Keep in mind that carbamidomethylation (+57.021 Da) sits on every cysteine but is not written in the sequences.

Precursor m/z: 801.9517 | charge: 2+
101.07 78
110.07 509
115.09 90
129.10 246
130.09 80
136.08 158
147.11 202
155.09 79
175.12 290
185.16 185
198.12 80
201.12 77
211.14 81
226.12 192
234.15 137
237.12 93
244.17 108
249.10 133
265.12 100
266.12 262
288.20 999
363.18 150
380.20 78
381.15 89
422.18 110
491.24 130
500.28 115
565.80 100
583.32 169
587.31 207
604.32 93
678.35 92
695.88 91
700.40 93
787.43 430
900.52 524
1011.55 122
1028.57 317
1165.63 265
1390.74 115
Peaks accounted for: y(1) +R = 175.12, y(2) +I = 288.20, y(4) +PD = 500.28, y(5) +S = 587.31, y(6) +I = 700.40, y(7) +S = 787.43, y(8) +L = 900.52, y(9) +Q = 1028.57, y(10) +H = 1165.63, y(10)^2 = 583.32, y(12) +PQ = 1390.74, y(12)^2 = 695.88, y(9)-NH3 = 1011.55, a(2) = 185.16, internal-PQ-CO = 198.12, internal-LS = 201.12, internal-IP = 211.14, internal-PQ = 226.12, internal-QH = 266.12, internal-PQH = 363.18, internal-PQHQ = 491.24, internal-PQHQL = 604.32, imm Q = 101.07, imm H = 110.07
Assignment: VIPQHQLSISPDIR (0.99)
PTMs: none
Molecular formula: C71H119N21O21
Theoretical neutral mass: 1601.8889 Da
Mass error: -0.1 ppm
Share of listed intensity explained: 75%
Cleavages seen: 10 of 13
Precursor neutral mass: 1601.889 Da
Stretches of unproven order: V1-I2, P3-Q4, P11-D12

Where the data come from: Sample details: run type: standard. Precursors were fragmented using HCD. No biological sample was used; the peptides were synthesised.